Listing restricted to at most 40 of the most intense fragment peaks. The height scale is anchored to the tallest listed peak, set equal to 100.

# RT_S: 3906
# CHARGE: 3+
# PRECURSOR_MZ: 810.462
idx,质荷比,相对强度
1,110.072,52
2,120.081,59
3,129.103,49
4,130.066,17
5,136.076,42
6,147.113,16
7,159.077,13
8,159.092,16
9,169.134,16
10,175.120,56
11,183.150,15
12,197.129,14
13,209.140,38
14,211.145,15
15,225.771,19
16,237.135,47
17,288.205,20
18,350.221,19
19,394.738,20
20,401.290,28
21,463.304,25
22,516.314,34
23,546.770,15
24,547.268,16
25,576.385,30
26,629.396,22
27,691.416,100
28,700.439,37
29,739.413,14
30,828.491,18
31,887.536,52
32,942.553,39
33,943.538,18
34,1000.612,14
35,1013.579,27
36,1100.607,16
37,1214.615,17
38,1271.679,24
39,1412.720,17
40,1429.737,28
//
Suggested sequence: HVLLLDPVLGTGNSANQAIDLLR
Confidence: strong
Modifications: none; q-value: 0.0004; Measured neutral mass: 2428.364 Da
Assigned peaks: 110.072 Imm-H | 159.077 GT internal | 169.134 PV-CO internal | 175.120 y1 | 197.129 PV internal | 209.140 a2 | 237.135 b2 | 288.205 y2 | 350.221 b3 | 394.738 b7++ | 401.290 y3 | 463.304 b4 | 516.314 y4 | 576.385 b5 | 629.396 y5 | 691.416 b6 | 700.439 y6 | 828.491 y7 | 887.536 b8 | 942.553 y8 | 1000.612 b9 | 1013.579 y9 | 1100.607 y10 | 1271.679 y12 | 1412.720 y14-NH3 | 1429.737 y14

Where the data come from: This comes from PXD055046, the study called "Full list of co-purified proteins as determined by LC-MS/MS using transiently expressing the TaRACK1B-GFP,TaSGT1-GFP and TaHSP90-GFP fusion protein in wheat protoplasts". The sample under study is from Triticum aestivum. GFP-tagged wheat proteins TaRACK1B, TaSGT1 and TaHSP90 were transiently expressed in wheat protoplasts and immunoprecipitated to identify their co-purifying interacting proteins by LC-MS/MS. Each run holds the pull-down of one bait protein. The sample: material: protoplasts; genotype: transient expression of TaSGT1-GFP; treatment: bait TaSGT1-GFP; time: 16 h after transfection; extract: immunoprecipitation eluate. Digestion of the proteins employed trypsin. For these spectra the fragmentation method was HCD.